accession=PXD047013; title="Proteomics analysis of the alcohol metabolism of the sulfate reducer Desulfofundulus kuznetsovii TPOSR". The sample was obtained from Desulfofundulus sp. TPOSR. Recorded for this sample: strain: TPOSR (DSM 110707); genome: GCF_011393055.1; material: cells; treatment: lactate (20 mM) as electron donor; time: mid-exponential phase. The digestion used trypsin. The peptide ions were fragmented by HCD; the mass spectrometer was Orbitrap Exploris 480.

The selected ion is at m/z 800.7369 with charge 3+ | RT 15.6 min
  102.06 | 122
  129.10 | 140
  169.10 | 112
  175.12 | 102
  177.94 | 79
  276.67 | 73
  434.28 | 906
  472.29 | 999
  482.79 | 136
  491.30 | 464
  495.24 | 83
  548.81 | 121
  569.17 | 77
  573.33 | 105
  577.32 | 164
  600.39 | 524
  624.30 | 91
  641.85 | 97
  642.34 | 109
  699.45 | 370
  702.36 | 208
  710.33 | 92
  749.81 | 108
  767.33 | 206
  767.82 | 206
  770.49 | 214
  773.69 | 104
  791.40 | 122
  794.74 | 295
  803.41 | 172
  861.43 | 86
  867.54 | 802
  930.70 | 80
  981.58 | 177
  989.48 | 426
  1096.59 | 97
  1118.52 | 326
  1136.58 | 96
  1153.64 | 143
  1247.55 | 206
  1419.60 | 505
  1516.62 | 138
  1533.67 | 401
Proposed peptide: ARMLTETGEEEGDNPAVKPVTR
Estimated confidence: 0.99
Molecular formula: C99H166N30O37S
Calculated mass: 2399.1751 Da
Precursor mass error: +5.7 ppm
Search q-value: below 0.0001
Stretches of unproven order: A1-T5, G8-E9, P19-T21
Peak labels: 175.12 -> y1, 472.29 -> y4, 600.39 -> y5, 699.45 -> y6, 770.49 -> y7, 867.54 -> y8, 434.28 -> y8++, 981.58 -> y9, 491.30 -> y9++, 548.81 -> y10++, 1153.64 -> y11, 577.32 -> y11++, 641.85 -> y12++, 573.33 -> b5, 702.36 -> b6, 803.41 -> b7, 989.48 -> b9, 495.24 -> b9++, 1118.52 -> b10, 1247.55 -> b11, 1419.60 -> b13, 1533.67 -> b14, 767.33 -> b14++, 482.79 -> y9-NH3++, 1516.62 -> b14-NH3, 794.74 -> precursor-H2O+++, 169.10 -> internal-PA, 102.06 -> imm. E, 642.34 -> y12++ isotope